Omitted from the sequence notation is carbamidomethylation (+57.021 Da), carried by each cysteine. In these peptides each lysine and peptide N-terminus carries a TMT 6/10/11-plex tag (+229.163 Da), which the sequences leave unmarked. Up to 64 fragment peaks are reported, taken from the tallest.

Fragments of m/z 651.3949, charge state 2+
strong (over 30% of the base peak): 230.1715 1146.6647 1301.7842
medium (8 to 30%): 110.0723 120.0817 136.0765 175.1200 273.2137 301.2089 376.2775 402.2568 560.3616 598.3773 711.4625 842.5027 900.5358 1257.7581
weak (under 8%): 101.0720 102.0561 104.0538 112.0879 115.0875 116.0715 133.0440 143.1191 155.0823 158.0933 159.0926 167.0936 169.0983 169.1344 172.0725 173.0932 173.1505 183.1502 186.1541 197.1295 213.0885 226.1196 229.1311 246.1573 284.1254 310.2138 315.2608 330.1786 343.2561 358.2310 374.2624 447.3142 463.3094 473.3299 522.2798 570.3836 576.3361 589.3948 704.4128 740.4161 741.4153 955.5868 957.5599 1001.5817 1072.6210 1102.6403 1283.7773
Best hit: ATPVLMLTAR
Estimated confidence: confident, 99%
Lower-ranked matches: none close
Modifications: only the fixed ones
Calculated monoisotopic mass: 1300.7740 Da
Precursor mass error: +1.0 ppm
Explained intensity: 56%
Bonds covered: 8 of 9
Measured neutral mass: 1300.775 Da
Order not fixed by the main ion series: P3-V4
Annotated peaks:
175.1200 → y1
246.1573 → y2
704.4128 → y6
900.5358 → y8
1001.5817 → y9
301.2089 → b1
402.2568 → b2
598.3773 → b4
711.4625 → b5
842.5027 → b6
955.5868 → b7
158.0933 → y1-NH3
229.1311 → y2-NH3
330.1786 → y3-NH3
273.2137 → a1
374.2624 → a2
570.3836 → a4
1301.7842 → precursor
310.2138 → PVL internal
104.0538 → immonium M
112.0879 → immonium R-NH3
230.1715 → cleaved tag

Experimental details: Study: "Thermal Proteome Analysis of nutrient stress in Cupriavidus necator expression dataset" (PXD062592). The material is from Cupriavidus necator H16. Recorded for this sample: strain: H16; material: cells. The proteins underwent trypsin digestion. MS used: Q Exactive. Processing: isotope clusters collapsed and converted to charge 1; other peaks left as measured.